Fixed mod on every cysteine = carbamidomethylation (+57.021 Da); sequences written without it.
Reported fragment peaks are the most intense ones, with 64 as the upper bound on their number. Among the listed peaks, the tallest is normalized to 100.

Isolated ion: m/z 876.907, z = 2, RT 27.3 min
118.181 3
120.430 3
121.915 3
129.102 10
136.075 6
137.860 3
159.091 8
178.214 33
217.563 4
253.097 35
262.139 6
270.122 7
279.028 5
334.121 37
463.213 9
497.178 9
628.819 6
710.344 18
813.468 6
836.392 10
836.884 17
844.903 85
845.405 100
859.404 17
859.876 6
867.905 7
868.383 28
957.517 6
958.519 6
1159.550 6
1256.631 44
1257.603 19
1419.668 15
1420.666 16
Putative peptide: WM[Oxidation]YPSDRPLQSNDK
Est. probability: 90%
Could also be: none close
Molecular formula: C76H113N21O25S | Calculated mass: 1751.7937 Da | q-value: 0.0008 | Measured neutral mass: 1751.799 Da
Explained peaks: y1-H2O (129.102), Imm-Y (136.075), Imm-W (159.091), y2 (262.139), b2-CH4SO (270.122), b2 (334.121), y4 (463.213), b3 (497.178), y11²⁺ (628.819), y12²⁺ (710.344), precursor-CH4SO²⁺ (844.903), precursor-CH4SO²⁺+i (845.405), precursor-H2O²⁺ (867.905), precursor-NH3²⁺ (868.383), y8 (957.517), y8+i (958.519), y10 (1159.550), y11 (1256.631), y12 (1419.668), y12+i (1420.666)

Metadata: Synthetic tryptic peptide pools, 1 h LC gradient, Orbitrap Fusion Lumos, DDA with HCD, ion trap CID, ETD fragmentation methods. Frag. method: HCD. Sample: chemically synthesised peptides.